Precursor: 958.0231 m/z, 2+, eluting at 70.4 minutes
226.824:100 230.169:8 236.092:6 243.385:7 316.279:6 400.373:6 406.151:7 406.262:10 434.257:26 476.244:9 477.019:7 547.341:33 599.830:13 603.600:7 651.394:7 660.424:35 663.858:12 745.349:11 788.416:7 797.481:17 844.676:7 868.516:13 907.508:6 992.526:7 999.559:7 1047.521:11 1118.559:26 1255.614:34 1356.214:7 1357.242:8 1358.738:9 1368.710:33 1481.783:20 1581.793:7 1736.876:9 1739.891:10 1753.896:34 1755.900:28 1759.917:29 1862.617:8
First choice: (+304.21)-EILHAMQAQITAER, 99%
Modified residues: a TMTpro tag on the N-terminus
Molecular formula: C76[13C]7H140N22[15N]2O25S
Explained intensity: 47%
Cleavages seen: 10 of 13
From protein: Putative membrane protein with protease subunit (Bd2675, Q6MJU3)
Protein positions: 172-185
Residues whose order the peaks leave open: T11-R14
What each peak is: 406.262 is a1, 434.257 is b1, 476.244 is y4, 547.341 is b2, 599.830 is b8 2+, 660.424 is b3, 663.858 is b9 2+, 788.416 is y7, 797.481 is b4, 868.516 is b5, 999.559 is b6, 1047.521 is y9, 1118.559 is y10, 1255.614 is y11, 1368.710 is y12, 1481.783 is y13

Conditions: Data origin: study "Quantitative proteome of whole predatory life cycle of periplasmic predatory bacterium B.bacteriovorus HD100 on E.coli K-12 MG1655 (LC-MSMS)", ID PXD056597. The sample is from Bdellovibrio bacteriovorus HD100. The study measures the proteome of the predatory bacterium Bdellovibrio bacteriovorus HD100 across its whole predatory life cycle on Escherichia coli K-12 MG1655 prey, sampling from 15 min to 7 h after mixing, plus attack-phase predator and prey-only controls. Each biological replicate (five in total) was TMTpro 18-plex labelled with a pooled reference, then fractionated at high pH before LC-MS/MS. Sample details: strain: HD100 and K-12 MG1655; material: cell pellet; genotype: wild type; medium: Ca/HEPES buffer. The protease here was trypsin. Tandem mass spectra were obtained on Orbitrap Fusion Lumos.